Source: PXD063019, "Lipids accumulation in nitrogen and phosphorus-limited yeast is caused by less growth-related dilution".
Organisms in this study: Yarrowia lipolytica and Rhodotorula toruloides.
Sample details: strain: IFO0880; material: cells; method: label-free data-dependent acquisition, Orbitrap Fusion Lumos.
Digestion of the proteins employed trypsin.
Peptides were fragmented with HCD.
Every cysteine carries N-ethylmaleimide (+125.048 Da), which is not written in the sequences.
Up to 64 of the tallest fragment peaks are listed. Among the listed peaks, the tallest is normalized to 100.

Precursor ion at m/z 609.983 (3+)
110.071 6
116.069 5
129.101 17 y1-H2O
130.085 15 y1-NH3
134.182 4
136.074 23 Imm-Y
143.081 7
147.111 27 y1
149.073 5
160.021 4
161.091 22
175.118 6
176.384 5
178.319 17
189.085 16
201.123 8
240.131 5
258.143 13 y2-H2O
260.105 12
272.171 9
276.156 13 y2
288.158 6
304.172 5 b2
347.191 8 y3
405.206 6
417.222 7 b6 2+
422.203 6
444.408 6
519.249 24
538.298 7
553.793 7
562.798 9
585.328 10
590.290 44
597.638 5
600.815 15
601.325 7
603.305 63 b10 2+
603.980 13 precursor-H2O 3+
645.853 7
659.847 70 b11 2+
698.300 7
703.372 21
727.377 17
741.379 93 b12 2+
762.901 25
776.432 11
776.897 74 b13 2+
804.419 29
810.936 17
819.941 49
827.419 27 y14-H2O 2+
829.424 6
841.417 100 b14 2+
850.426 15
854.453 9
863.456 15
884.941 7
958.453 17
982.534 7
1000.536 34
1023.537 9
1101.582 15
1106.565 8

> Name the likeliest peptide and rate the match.
RFRFPEGSVELYAEK [0.99]

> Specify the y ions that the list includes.
y1, y2 and y3.

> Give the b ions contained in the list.
b2, b6, b10, b11, b12, b13 and b14.

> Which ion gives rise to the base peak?
The ion at m/z 841.417 is b14 2+, corresponding to the first 14 residues (RFRFPEGSVELYAE), charge 2+.

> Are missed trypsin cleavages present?
The count is 2, after R1 and R3.